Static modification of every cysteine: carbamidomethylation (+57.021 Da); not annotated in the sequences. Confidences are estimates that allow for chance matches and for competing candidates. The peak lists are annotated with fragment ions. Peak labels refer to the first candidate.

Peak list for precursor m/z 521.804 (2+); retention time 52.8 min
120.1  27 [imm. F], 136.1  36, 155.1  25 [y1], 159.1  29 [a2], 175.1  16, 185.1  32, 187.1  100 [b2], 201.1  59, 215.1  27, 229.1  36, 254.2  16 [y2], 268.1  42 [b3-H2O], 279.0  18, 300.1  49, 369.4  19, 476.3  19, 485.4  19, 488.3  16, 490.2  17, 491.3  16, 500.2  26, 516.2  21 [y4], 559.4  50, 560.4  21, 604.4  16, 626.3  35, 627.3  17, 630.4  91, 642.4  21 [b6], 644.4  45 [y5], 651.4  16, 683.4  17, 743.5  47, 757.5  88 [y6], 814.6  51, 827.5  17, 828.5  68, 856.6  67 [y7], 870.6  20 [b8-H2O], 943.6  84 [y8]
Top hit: VSVIQDFVK(+8) [almost certain]
Modified residues: a heavy SILAC label on K9
Calculated mass: 1041.5950 Da
Share of listed intensity explained: 41%
Protein's organism: Homo sapiens
Stretches of unproven order: none

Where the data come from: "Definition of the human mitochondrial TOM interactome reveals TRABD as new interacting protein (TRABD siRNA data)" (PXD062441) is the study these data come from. Derived from Homo sapiens. Sample details: strain: HEK293 Flp-In T-REx; material: whole cell lysate; medium: SILAC DMEM high glucose with 10% dialyzed FBS; time: 72 h after siRNA transfection; silac mix: TRABD siRNA versus non-targeting siRNA. The sample was digested using trypsin. Acquisition details: instrument Orbitrap Ascend, fragmentation HCD. Fragment tolerance: 0.5 m/z.